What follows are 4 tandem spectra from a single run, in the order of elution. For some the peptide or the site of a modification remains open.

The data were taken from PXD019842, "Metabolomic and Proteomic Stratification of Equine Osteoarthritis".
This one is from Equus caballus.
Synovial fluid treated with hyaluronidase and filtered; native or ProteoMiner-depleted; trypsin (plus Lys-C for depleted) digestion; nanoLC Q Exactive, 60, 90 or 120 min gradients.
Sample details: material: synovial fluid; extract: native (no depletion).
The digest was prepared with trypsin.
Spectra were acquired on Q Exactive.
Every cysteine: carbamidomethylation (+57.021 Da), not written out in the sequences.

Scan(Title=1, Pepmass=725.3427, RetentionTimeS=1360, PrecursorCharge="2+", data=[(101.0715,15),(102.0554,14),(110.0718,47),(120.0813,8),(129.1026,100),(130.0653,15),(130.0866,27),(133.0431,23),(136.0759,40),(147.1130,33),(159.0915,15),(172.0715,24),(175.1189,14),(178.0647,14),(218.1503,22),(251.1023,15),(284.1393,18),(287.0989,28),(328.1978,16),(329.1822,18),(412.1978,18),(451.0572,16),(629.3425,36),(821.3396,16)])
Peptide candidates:
  GNDYDKQPWQAK (prob. 90%)
Formula: C64H92N18O21
Monoisotopic mass: 1448.6684 Da
Matched intensity: 72%
Bond coverage: 5 of 11
From protein: Complement factor B (CFB, A0A3Q2IDD2)
Taxon: Equus caballus
Neutral mass: 1448.671 Da
Fragment annotation: 147.1130 y1 +K, 218.1503 y2 +A, 629.3425 y5 +PWQ, 172.0715 b2 +GN, 287.0989 b3 +D, 821.3396 b7, 129.1026 y1-H2O, 130.0866 y1-NH3, 328.1978 y3-H2O, 329.1822 y3-NH3, 284.1393 PW internal, 412.1978 QPW internal, 101.0715 Q immonium, 136.0759 Y immonium, 159.0915 W immonium

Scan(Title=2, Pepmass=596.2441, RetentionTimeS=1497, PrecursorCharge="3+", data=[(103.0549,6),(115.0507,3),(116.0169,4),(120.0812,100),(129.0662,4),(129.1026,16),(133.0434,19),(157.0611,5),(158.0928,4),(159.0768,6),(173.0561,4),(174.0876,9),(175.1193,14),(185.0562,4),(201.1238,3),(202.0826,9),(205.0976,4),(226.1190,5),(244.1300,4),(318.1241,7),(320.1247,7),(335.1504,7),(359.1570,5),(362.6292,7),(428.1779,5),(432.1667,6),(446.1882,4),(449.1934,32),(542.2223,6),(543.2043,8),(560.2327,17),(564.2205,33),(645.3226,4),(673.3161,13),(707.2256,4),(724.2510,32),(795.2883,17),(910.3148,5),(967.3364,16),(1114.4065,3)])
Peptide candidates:
  NSDKDIFGDACDNCR (prob. 99%)
Formula: C69H107N23O29S2
Monoisotopic mass: 1785.7046 Da
Matched intensity: 89%
Bond coverage: 11 of 14
From protein: Thrombospondin-4 (THBS4, F7E0P3)
Taxon: Equus caballus
Neutral mass: 1785.710 Da
Fragment annotation: 175.1193 y1 +R, 335.1504 y2 +C, 449.1934 y3 +N, 564.2205 y4 +D, 724.2510 y5 +C, 362.6292 y5++, 795.2883 y6 +A, 910.3148 y7 +D, 967.3364 y8 +G, 1114.4065 y9 +F, 202.0826 b2 +NS, 560.2327 b5 +DKD, 673.3161 b6 +I, 158.0928 y1-NH3, 318.1241 y2-NH3, 432.1667 y3-NH3, 707.2256 y5-NH3, 185.0562 b2-NH3, 428.1779 b4-NH3, 542.2223 b5-H2O, 543.2043 b5-NH3, 174.0876 a2, 645.3226 a6, 173.0561 GD internal, 205.0976 FG internal, 244.1300 DK internal, 320.1247 FGD internal, 359.1570 DKD internal, 446.1882 SDKD internal, 120.0812 F immonium, 133.0434 C(cam) immonium

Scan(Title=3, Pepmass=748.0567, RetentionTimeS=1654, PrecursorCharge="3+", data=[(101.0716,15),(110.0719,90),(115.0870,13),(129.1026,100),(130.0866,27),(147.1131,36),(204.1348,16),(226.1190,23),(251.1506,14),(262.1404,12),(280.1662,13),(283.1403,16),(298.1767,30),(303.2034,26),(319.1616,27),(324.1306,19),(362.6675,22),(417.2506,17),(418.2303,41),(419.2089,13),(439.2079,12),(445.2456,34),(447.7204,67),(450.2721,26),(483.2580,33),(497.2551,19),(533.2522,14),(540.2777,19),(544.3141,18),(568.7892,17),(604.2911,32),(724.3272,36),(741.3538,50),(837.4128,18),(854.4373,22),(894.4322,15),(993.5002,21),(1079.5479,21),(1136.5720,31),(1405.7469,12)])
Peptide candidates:
  KAEEEHLGVLGPQLHADVGDK (prob. 99%)
Formula: C97H156N28O33
Monoisotopic mass: 2241.1390 Da
Matched intensity: 79%
Bond coverage: 14 of 20
From protein: Ceruloplasmin (CP, F6PQ46)
Taxon: Equus caballus
Neutral mass: 2241.148 Da
Fragment annotation: 147.1131 y1 +K, 262.1404 y2 +D, 319.1616 y3 +G, 418.2303 y4 +V, 533.2522 y5 +D, 604.2911 y6 +A, 741.3538 y7 +H, 854.4373 y8 +L, 1079.5479 y10 +PQ, 540.2777 y10++, 1136.5720 y11 +G, 568.7892 y11++, 1405.7469 y14 +GVL, 724.3272 b6, 362.6675 b6++, 837.4128 b7 +L, 419.2089 b7++, 894.4322 b8 +G, 447.7204 b8++, 993.5002 b9 +V, 497.2551 b9++, 129.1026 y1-H2O, 130.0866 y1-NH3, 439.2079 b8-NH3++, 226.1190 PQ internal, 251.1506 HL internal, 283.1403 GPQ internal, 324.1306 HAD internal, 101.0716 Q immonium, 110.0719 H immonium

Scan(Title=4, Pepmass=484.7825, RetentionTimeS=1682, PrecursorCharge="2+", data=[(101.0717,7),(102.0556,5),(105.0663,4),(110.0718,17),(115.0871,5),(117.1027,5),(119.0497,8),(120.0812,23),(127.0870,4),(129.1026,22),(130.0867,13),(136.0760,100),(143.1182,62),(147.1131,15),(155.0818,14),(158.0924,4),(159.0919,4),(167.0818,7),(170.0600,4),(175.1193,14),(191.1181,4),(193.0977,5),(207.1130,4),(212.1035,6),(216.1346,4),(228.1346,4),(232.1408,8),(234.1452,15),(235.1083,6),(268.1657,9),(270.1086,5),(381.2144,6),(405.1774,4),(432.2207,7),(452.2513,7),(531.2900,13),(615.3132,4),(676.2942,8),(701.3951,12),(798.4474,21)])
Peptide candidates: no peptide assigned
Neutral mass: 967.550 Da